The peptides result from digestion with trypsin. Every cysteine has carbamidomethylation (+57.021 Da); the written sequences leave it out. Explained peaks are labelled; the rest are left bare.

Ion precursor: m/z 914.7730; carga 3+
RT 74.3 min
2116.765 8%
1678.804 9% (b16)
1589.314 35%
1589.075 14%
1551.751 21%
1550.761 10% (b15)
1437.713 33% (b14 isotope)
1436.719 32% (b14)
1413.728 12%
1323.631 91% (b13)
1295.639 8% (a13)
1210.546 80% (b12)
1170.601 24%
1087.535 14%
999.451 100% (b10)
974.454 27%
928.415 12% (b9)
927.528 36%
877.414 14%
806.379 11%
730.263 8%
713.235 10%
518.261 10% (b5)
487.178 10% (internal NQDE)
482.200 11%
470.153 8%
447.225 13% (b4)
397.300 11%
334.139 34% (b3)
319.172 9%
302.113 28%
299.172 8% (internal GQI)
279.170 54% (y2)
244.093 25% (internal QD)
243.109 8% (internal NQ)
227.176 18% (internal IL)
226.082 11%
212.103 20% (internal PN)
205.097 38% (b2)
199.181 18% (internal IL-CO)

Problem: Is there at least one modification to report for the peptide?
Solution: The answer is no.

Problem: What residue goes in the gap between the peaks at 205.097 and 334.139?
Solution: Peak-to-peak difference 129.042; matches glutamate (E), residue mass 129.043.

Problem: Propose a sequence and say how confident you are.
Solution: GFELASADHAPNILNQDENEGQILF (high, 99%)

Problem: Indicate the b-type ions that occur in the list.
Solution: b2, b3, b4, b5, b9, b10, b12, b13, b14, b15 and b16.

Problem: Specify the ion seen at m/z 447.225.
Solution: At m/z 447.225 the ion is b4, which denotes the first 4 residues (GFEL), charge 1+.